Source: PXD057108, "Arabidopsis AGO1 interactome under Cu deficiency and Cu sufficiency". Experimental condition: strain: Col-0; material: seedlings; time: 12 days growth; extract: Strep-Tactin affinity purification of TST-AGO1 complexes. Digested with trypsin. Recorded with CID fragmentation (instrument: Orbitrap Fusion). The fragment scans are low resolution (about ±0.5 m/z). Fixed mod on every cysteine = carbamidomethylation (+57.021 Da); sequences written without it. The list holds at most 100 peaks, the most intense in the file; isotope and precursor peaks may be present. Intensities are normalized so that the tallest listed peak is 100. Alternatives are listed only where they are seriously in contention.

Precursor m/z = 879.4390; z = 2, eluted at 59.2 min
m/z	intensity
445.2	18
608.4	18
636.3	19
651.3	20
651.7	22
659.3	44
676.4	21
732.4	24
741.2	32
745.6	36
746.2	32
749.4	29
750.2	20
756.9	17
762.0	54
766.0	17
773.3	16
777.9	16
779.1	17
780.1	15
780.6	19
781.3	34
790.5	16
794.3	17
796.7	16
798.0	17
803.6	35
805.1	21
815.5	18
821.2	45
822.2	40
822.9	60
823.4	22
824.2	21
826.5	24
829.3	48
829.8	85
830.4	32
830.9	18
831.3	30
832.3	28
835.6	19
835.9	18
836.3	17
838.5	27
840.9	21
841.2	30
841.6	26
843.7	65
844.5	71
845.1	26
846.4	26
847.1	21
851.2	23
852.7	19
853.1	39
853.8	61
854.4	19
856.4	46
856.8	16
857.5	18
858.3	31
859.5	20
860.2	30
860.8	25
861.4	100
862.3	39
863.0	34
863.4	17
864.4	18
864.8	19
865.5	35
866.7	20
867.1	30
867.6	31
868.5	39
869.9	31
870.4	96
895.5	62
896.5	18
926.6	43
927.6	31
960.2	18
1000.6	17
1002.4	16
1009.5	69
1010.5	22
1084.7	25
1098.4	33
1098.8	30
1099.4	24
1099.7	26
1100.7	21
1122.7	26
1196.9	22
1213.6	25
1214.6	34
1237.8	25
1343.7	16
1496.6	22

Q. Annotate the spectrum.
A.
651.3 y6
895.5 y8
1009.5 y9
1122.7 y10
822.9 y14 2+
636.3 b5
749.4 b6
960.2 b8
870.4 parent-H2O 2+
896.5 y8 M+1
1010.5 y9 M+1

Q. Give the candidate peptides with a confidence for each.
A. IYEDDINPFAAFSKK
Conf.: 99%

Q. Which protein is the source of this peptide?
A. Protein CASP (CASP, Q9LS42), residues 598 to 612; number of other genes with the same peptide: 2.

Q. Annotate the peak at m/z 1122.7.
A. The signal at m/z 1122.7 corresponds to y10, namely the last 10 residues (INPFAAFSKK), charge 1+.

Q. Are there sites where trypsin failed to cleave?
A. missed=1; after K14.